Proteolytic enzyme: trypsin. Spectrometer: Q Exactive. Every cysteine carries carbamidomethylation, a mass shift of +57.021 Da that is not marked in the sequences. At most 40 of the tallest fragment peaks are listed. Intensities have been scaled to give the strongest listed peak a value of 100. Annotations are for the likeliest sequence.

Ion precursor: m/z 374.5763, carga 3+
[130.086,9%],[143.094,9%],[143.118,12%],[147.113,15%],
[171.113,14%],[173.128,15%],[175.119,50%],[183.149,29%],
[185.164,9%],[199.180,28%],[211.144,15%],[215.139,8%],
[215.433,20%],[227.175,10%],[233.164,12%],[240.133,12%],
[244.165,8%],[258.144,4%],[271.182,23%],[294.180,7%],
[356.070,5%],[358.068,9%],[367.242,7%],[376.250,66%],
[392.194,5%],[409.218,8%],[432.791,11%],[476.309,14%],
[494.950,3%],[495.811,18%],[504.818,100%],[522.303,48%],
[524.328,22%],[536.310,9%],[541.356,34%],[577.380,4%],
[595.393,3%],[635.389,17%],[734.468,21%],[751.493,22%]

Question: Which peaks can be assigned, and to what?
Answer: 175.119 [y1 +R], 541.356 [y4 +PLR], 271.182 [y4^2+], 751.493 [y6 +PL], 376.250 [y6^2+], 432.791 [y7^2+ +L], 476.309 [y8^2+ +S], 504.818 [y9^2+ +G], 171.113 [b2 +LG], 258.144 [b3 +S], 524.328 [y4-NH3], 734.468 [y6-NH3], 495.811 [y9-H2O^2+], 240.133 [b3-H2O], 143.118 [a2], 183.149 [internal-LP-CO], 211.144 [internal-LP], 367.242 [internal-PLR], 577.380 [internal-PLPLR]

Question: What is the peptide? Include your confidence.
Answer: LGSLPLPLRR
Assignment confidence: almost certain

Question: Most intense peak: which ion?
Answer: For m/z 504.818, the assignment is y9^2+: the last 9 residues (GSLPLPLRR), charge 2+.

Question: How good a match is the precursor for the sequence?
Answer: The m/z calculates to 374.5766, so the error is -0.9 ppm.

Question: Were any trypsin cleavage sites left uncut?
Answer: Yes; the enzyme missed 1, after R9.